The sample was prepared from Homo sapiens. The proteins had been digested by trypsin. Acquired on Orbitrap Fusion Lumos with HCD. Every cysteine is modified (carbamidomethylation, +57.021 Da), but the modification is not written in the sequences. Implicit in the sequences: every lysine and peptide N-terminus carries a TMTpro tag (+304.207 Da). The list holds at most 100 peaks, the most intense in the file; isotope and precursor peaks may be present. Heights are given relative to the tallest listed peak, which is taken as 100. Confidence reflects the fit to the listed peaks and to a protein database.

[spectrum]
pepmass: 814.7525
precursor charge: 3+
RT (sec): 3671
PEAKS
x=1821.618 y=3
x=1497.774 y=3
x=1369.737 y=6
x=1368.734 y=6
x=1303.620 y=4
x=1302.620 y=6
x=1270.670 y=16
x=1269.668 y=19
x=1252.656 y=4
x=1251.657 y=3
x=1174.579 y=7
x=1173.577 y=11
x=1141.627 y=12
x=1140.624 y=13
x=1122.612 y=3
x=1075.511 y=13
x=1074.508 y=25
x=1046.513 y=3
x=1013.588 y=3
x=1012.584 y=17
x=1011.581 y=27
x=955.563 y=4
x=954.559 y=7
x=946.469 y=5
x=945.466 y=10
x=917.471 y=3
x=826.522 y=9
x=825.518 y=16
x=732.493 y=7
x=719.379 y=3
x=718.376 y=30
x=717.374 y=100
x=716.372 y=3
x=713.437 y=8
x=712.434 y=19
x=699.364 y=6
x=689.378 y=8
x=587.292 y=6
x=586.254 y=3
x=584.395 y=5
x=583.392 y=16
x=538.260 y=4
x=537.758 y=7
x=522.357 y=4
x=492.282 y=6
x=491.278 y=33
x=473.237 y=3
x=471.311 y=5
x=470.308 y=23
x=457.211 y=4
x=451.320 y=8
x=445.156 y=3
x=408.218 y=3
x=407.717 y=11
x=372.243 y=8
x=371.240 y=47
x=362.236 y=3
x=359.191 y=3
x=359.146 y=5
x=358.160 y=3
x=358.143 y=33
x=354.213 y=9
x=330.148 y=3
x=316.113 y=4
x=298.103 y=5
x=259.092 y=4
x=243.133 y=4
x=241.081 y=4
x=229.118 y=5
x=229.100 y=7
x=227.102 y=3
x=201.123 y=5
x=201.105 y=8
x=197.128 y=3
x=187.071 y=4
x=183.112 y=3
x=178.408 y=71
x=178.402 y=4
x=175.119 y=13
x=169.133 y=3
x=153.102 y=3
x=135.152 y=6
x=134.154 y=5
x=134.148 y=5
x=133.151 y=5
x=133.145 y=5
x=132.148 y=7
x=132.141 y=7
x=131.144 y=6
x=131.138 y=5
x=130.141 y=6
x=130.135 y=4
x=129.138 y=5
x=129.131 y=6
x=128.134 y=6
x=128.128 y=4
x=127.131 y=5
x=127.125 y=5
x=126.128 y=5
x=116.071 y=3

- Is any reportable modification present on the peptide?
  No modification to report.

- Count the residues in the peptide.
  Length: 19 residues.

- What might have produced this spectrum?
  GEPEPMEVEEGELEIVPVR
Chance of being right: 99%
Next best: none found

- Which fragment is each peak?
  reporter 126.128
reporter 127.125
reporter 127.131
reporter 128.128
reporter 128.134
reporter 129.131
reporter 129.138
reporter 130.135
reporter 130.141
reporter 131.138
reporter 131.144
reporter 132.141
reporter 132.148
reporter 133.145
reporter 133.151
reporter 134.148
reporter 134.154
reporter 135.152
int VP-CO 169.133
y1 175.119
int EG 187.071
int VP 197.128
int PM-CO 201.105
int EV-CO 201.123
int EP 227.102
int PM 229.100
int EV 229.118
int EE-H2O 241.081
int EL 243.133
int EE 259.092
int EEG-H2O 298.103
int EEG 316.113
y3-NH3 354.213
int EPM 358.143
int EVE 358.160
int EPM iso1 359.146
b1 362.236
y3 371.240
y3 iso1 372.243
int EEGE 445.156
int PMEV 457.211
y4 470.308
y4 iso1 471.311
b2 491.278
b2 iso1 492.282
y5 583.392
y5 iso1 584.395
int PMEVE 586.254
a4 689.378
b4-H2O 699.364
y6 712.434
y6 iso1 713.437
b4 717.374
b4 iso1 718.376
b4 iso2 719.379
y7 825.518
y7 iso1 826.522
a6 917.471
b6 945.466
b6 iso1 946.469
y8 954.559
y8 iso1 955.563
y9 1011.581
y9 iso1 1012.584
y9 iso2 1013.588
a7 1046.513
b7 1074.508
b7 iso1 1075.511
y10-H2O 1122.612
y10 1140.624
y10 iso1 1141.627
b8 1173.577
b8 iso1 1174.579
y11-H2O 1251.657
y11-H2O iso1 1252.656
y11 1269.668
y11 iso1 1270.670
b9 1302.620
b9 iso1 1303.620
y12 1368.734
y12 iso1 1369.737
y13 1497.774